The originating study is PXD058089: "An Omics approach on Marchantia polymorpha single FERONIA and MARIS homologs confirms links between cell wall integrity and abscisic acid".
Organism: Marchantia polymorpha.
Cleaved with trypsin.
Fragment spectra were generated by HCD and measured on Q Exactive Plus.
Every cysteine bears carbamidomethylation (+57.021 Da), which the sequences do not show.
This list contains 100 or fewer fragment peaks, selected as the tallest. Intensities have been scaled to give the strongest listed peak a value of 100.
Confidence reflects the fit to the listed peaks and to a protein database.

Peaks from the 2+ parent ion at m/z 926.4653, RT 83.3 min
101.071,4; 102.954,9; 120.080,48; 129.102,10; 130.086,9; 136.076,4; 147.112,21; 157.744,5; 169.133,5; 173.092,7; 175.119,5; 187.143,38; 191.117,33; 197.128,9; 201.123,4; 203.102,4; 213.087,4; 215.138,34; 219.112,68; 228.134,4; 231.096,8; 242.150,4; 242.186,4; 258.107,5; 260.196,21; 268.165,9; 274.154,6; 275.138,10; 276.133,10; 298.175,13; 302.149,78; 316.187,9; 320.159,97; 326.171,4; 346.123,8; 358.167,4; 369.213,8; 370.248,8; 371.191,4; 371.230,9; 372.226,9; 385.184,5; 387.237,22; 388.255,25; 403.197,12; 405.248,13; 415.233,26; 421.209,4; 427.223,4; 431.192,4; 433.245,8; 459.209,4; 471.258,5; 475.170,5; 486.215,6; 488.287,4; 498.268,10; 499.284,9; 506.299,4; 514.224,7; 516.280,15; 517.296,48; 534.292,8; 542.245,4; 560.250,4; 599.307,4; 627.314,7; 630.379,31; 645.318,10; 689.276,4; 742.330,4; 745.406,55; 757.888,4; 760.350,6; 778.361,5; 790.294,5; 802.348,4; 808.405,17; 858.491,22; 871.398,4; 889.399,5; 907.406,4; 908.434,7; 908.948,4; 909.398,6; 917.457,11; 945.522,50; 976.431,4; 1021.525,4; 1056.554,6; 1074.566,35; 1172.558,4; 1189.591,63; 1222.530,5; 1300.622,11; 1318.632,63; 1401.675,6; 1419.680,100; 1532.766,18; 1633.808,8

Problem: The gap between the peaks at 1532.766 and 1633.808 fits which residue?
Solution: The spacing comes out at 101.042. That corresponds to threonine (T), residue mass 101.048.

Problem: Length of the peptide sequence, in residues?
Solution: Its length is 16 residues.

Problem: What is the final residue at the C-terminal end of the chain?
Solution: The residue is lysine (K).

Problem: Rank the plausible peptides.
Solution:
1) FATLTEDESIDIEQLK (99%)

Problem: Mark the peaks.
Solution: 147.11 y1 +K, 260.20 y2 +L, 388.26 y3 +Q, 517.30 y4 +E, 630.38 y5 +I, 745.41 y6 +D, 858.49 y7 +I, 945.52 y8 +S, 1074.57 y9 +E, 1189.59 y10 +D, 1318.63 y11 +E, 1419.68 y12 +T, 1532.77 y13 +L, 1633.81 y14 +T, 219.11 b2 +FA, 320.16 b3 +T, 433.25 b4 +L, 534.29 b5 +T, 778.36 b7 +ED, 907.41 b8 +E, 129.10 y1-H2O, 130.09 y1-NH3, 242.19 y2-H2O, 371.23 y3-NH3, 499.28 y4-H2O, 1056.55 y9-H2O, 1172.56 y10-NH3, 1300.62 y11-H2O, 1401.68 y12-H2O, 757.89 y13-H2O²⁺, 808.41 y14-H2O²⁺, 302.15 b3-H2O, 415.23 b4-H2O, 516.28 b5-H2O, 645.32 b6-H2O, 760.35 b7-H2O, 889.40 b8-H2O, 976.43 b9-H2O, 191.12 a2, 405.25 a4, 506.30 a5, 917.46 prec-H2O²⁺, 173.09 internal AT, 187.14 internal TL-CO, 197.13 internal TL-H2O, 201.12 internal SI, 203.10 internal TE-CO, 213.09 internal TE-H2O, 215.14 internal TL, 231.10 internal TE, 242.15 internal QL, 258.11 internal EQ, 298.18 internal TLT-H2O, 316.19 internal TLT, 346.12 internal TED, 371.19 internal IEQ, 459.21 internal LTED, 486.22 internal DIEQ, 101.07 Q immonium, 120.08 F immonium